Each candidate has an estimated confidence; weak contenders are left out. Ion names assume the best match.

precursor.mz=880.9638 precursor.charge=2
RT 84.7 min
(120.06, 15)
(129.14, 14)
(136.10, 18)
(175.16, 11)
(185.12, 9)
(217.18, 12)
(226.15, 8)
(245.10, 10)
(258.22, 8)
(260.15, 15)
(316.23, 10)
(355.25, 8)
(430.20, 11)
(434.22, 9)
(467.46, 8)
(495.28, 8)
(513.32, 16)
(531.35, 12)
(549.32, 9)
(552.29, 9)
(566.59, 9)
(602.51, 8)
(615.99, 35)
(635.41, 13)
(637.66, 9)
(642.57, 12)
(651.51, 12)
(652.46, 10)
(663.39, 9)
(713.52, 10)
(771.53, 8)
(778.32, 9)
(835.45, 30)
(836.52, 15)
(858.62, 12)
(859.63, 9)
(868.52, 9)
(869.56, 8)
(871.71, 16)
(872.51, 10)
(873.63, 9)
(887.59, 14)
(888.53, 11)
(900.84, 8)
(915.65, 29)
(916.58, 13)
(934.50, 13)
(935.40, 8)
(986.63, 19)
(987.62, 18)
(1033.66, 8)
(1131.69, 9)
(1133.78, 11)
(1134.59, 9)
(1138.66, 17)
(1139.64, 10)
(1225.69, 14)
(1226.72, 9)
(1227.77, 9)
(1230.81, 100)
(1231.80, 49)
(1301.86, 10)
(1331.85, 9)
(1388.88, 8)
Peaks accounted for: 175.16 = y1+ | 642.57 = y6+ | 771.53 = y7+ | 858.62 = y8+ | 915.65 = y9+ | 986.63 = y10+ | 1133.78 = y11+ | 1230.81 = y12+ | 615.99 = y12++ | 1331.85 = y13+ | 1388.88 = y14+ | 260.15 = b3+ | 430.20 = b5+ | 531.35 = b6+ | 355.25 = b4-H2O+ | 513.32 = b6-H2O+ | 120.06 = F immonium | 916.58 = y9+ 13C | 1134.59 = y11+ 13C | 1231.80 = y12+ 13C
Proposed peptide: SGDLGTPFAGSEALALVR
How sure: very high
Modifications: none; Chemical formula: C77H125N21O26; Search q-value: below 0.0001; Precursor neutral mass: 1759.913 Da

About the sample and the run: Organism: Toxoplasma gondii. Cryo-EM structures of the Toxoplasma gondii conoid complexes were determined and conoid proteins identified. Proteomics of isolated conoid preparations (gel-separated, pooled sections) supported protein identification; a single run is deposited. Peptides were generated by digestion with trypsin. The mass spectrometer was Orbitrap Eclipse. Expect fragment mass errors of up to 0.5 m/z.